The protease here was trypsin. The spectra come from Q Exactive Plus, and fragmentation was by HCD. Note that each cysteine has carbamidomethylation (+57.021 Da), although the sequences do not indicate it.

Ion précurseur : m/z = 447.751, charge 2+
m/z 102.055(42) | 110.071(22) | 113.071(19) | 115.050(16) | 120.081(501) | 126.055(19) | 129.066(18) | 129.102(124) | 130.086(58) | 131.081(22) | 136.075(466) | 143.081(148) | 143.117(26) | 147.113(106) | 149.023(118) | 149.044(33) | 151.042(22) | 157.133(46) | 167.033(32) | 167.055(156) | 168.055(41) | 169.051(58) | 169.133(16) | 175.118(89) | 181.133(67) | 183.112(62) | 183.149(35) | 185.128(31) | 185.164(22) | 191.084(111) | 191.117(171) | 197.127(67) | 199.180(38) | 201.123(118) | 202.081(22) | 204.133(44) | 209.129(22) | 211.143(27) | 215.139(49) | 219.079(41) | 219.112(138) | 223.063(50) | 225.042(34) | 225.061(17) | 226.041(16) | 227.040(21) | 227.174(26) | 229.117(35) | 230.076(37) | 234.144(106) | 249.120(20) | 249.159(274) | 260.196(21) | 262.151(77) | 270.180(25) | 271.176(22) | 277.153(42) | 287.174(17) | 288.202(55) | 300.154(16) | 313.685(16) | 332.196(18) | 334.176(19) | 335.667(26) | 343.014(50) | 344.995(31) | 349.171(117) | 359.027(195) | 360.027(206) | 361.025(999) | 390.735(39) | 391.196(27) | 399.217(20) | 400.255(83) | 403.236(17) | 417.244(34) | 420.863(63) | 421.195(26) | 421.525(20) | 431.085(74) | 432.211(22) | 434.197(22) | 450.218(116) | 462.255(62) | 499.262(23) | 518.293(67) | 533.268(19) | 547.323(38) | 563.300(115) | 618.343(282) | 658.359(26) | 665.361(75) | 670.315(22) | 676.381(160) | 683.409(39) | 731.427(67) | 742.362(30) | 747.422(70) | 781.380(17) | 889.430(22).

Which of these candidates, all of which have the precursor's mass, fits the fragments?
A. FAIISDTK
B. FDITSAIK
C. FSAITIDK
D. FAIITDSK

FAIITDSK, candidate D.

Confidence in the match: 99%
Peak labels: F immonium = 120.081 | y1-H2O = 129.102 | y1-NH3 = 130.086 | y1 = 147.113 | a2 = 191.117 | b2 = 219.112 | y2 = 234.144 | b3 = 332.196 | y3 = 349.171 | y4-H2O = 432.211 | y4 = 450.218 | y5 = 563.300 | y6 = 676.381 | y7 = 747.422